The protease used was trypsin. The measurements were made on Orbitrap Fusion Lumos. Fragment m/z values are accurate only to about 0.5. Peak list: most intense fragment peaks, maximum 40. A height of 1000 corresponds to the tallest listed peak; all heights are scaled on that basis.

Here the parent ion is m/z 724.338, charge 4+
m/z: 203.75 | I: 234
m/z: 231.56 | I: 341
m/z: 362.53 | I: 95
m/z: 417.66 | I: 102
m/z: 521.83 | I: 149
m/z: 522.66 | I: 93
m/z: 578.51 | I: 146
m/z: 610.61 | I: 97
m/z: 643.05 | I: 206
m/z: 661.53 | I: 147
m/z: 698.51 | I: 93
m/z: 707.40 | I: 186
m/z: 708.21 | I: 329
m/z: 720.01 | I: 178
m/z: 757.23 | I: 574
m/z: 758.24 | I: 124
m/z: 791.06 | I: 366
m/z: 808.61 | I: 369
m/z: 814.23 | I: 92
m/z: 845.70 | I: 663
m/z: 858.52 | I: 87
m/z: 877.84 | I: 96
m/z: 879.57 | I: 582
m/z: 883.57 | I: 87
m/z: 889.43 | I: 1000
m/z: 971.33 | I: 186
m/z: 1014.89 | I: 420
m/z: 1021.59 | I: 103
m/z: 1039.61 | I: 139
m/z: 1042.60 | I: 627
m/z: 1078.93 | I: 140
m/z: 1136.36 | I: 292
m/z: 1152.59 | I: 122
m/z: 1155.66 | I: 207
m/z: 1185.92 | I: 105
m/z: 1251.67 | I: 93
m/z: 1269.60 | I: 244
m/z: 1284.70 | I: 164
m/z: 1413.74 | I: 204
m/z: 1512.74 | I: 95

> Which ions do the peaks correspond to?
661.53 y6 | 808.61 y7 +F | 879.57 y8 +A | 1042.60 y9 +Y | 521.83 y9^2 | 1155.66 y10 +L | 578.51 y10^2 | 1284.70 y11 +E | 643.05 y11^2 | 1413.74 y12 +E | 707.40 y12^2 | 1512.74 y13 +V | 757.23 y13^2 | 877.84 y15^2 +EI | 971.33 y17^2 +GE | 1014.89 y18^2 +S | 1078.93 y19^2 +K | 1136.36 y20^2 +D | 1185.92 y21^2 +V | 791.06 y21^3 | 1269.60 b11 | 698.51 y12-H2O^2 | 1251.67 b11-H2O | 720.01 precursor-H2O^4

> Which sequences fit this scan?
TEMYVDKSGEEIVEELYAFEDKGGR [confident]

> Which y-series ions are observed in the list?
y6, y7, y8, y9, y10, y11, y12, y13, y15, y17, y18, y19, y20 and y21.